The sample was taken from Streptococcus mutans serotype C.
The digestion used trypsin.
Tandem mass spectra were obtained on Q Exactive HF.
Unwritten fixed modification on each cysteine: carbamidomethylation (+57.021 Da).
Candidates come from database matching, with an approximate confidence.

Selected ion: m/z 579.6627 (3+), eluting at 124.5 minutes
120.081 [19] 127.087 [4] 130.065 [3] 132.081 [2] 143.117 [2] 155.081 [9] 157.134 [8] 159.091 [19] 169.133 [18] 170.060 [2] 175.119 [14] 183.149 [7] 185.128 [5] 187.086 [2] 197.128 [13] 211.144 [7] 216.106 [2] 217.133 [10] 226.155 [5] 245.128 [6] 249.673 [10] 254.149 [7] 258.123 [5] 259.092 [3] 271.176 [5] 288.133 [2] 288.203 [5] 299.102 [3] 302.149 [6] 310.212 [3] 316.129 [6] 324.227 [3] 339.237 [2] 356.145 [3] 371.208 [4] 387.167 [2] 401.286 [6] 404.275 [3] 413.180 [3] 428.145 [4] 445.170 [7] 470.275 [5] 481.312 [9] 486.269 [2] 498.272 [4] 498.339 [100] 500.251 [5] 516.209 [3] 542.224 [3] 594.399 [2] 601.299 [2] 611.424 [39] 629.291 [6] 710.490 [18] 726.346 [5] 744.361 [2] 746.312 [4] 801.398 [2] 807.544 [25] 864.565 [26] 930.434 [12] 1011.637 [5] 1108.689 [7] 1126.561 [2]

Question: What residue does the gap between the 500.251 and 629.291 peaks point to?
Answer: The residue matching the gap of 129.040 is glutamate (E), residue mass 129.043.

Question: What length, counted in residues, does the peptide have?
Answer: Peptide length = 15 residues.

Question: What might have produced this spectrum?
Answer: LAWEEPFGPVLPIIR (prob. 99%)

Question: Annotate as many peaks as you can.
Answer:
120.08,immonium F
127.09,internal GP-CO
155.08,internal GP
157.13,a2
159.09,immonium W
169.13,internal PV-CO
175.12,y1
183.15,internal LP-CO
185.13,b2
197.13,internal PV
211.14,internal LP
217.13,internal PF-CO
245.13,internal PF
249.67,y4++
254.15,internal GPV
258.12,internal AW
259.09,internal EE
271.18,y2-NH3
288.13,internal WE-CO
288.20,y2
302.15,internal PFG
310.21,internal PVL
316.13,internal WE
324.23,internal LPI
356.15,internal EEP
371.21,b3
387.17,internal AWE
401.29,y3
404.28,y7++
445.17,internal WEE
481.31,y4-NH3
498.27,internal PFGPV
498.34,y4
500.25,b4
516.21,internal AWEE
542.22,internal WEEP
594.40,y5-NH3
601.30,a5
611.42,y5
629.29,b5
710.49,y6
726.35,b6
807.54,y7
864.57,y8
930.43,b8
1011.64,y9
1108.69,y10
1126.56,b10

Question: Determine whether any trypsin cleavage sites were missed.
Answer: Zero missed sites.

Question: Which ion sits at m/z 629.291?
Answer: That peak, m/z 629.291, is b5: the first 5 residues (LAWEE), charge 1+.

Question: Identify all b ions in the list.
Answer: b2, b3, b4, b5, b6, b8 and b10.

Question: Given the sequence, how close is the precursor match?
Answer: Using the theoretical m/z of 579.6627, one obtains an error of +0.1 ppm.